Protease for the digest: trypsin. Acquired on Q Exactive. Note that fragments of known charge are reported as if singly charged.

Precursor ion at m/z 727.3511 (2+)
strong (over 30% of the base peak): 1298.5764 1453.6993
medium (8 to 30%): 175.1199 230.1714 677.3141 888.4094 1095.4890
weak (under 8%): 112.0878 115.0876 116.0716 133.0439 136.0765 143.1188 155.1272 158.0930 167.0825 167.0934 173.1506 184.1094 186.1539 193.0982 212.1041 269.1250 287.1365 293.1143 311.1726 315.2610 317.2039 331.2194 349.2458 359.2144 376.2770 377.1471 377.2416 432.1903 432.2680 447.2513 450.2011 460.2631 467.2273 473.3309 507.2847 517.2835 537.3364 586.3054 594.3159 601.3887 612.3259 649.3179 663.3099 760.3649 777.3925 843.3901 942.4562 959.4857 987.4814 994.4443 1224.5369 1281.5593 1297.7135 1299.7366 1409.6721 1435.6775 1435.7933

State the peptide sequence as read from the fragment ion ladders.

Precursor: m/z 727.3511; charge: 2+; neutral mass: 1452.688 Da.

y series, C-terminal end first, starting from the mass of water plus a proton (19.018):
y1 175.1199: +156.1021 = R
y3 467.2273: +292.1074 = perhaps E + Y (order unknown)
y(n) 777.3925: +310.1652 = an unassigned stretch
y(n) 994.4443: +217.0518 = perhaps C(+57.02) + G (order unknown)
y(n) 1095.4890: +101.0447 = T
Last y -> MH+ (whole peptide): 358.21 = E with the terminal +229.16

b-ion series, N-terminus onward, starting at 1.007 (a proton):
b1 359.2144: +358.2071 = E with the terminal +229.16
b2 460.2631: +101.0487 = T
b3 517.2835: +57.0204 = G
b4 677.3141: +160.0306 = C(+57.02)
b6 888.4094: +211.0953 = perhaps N + P (order unknown)
b7 987.4814: +99.0720 = V
From: last b ion; to: whole peptide (MH+ - H2O); difference: 448.20 = an unassigned stretch

These singly charged ions give only part of the sequence: [TMT6plex]-ETGC[Carbamidomethyl][211.0953]V[292.1074]R.

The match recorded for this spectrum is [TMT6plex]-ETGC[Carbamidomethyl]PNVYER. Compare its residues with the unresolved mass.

PN weighs 211.096, for the gap of 211.0953.
YE weighs 292.106, for the gap of 292.1074.
The peptide's calculated mass is 1452.687 Da.

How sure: confident
Fragment ions:
112.0878	immonium R-NH3
133.0439	immonium C(cam)
136.0765	immonium Y
158.0930	y1-NH3
175.1199	y1
230.1714	intact tag
287.1365	y2-NH3
311.1726	internal-PNV
331.2194	a1
359.2144	b1
432.2680	a2
450.2011	y3-NH3
460.2631	b2
467.2273	y3
517.2835	b3
649.3179	a4
663.3099	y5-NH3
677.3141	b4
760.3649	y6-NH3
777.3925	y6
888.4094	b6
959.4857	a7
987.4814	b7
994.4443	y8
1095.4890	y9
1453.6993	p